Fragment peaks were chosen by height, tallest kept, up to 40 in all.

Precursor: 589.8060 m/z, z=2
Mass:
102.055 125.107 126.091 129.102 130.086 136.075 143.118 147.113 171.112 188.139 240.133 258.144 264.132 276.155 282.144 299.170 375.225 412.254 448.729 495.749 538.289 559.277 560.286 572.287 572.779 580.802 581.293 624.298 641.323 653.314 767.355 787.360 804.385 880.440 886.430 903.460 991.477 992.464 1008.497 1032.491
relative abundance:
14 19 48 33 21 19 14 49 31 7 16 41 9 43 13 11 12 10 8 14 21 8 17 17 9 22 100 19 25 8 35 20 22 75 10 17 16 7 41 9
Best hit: [+42.0106]-KQINDYVEK, almost certain, 99%
Mods: acetylation on the N-terminus; Formula: C52H83N13O18; Intensity explained: 82%; Bonds covered: 8 of 8; Source protein: Alpha-1-antitrypsin (SERPINA1, P01009); Residues: 179-187; Protein's organism: Homo sapiens
Annotated peaks: 102.055 = immonium E, 129.102 = y1-H2O, 130.086 = y1-NH3, 136.075 = immonium Y, 143.118 = a1, 147.113 = y1, 171.112 = b1, 258.144 = y2-H2O, 276.155 = y2, 282.144 = b2-NH3, 299.170 = b2, 375.225 = y3, 412.254 = b3, 495.749 = y8-H2O^2+, 538.289 = y4, 580.802 = precursor-H2O^2+, 581.293 = precursor-NH3^2+, 624.298 = b5-NH3, 641.323 = b5, 653.314 = y5, 767.355 = y6, 787.360 = b6-NH3, 804.385 = b6, 880.440 = y7, 886.430 = b7-NH3, 903.460 = b7, 991.477 = y8-NH3, 1008.497 = y8, 1032.491 = b8

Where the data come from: Taxonomy: Homo sapiens. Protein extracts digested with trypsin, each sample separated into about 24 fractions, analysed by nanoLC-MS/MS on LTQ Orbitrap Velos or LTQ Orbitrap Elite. The enzyme used for digestion was trypsin. The fragments were produced by HCD.